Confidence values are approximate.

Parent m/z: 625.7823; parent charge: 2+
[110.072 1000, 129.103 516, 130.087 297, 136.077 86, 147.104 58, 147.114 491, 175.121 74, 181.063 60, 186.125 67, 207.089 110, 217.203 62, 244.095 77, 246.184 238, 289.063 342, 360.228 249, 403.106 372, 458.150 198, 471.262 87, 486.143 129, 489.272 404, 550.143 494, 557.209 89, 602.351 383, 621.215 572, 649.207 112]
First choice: HC(triox)NM(ox)VLENVK
Assignment confidence: 0.90
Molecular formula: C49H83N15O19S2
Error: +5.5 ppm
Cleavages seen: 8 of 9
Precursor neutral mass: 1249.550 Da
Order not shown by the fragments: H1-C2
Explained peaks:
110.072 immonium H
129.103 y1-H2O
130.087 y1-NH3
147.114 y1
244.095 internal-EN
246.184 y2
289.063 b2
360.228 y3
403.106 b3
471.262 y4-H2O
486.143 b4-CH4SO
489.272 y4
550.143 b4
602.351 y5
621.215 a5
649.207 b5

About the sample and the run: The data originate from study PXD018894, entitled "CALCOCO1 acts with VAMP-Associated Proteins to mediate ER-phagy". The origin of the sample is Homo sapiens. The sample: strain: Flp-In T-REx HEK293; material: cell lysate; genotype: stable expression of EGFP-CALCOCO1; treatment: bait: EGFP-CALCOCO1; extract: GFP immunoprecipitate. The proteins underwent trypsin digestion. Acquisition: HCD on Q Exactive.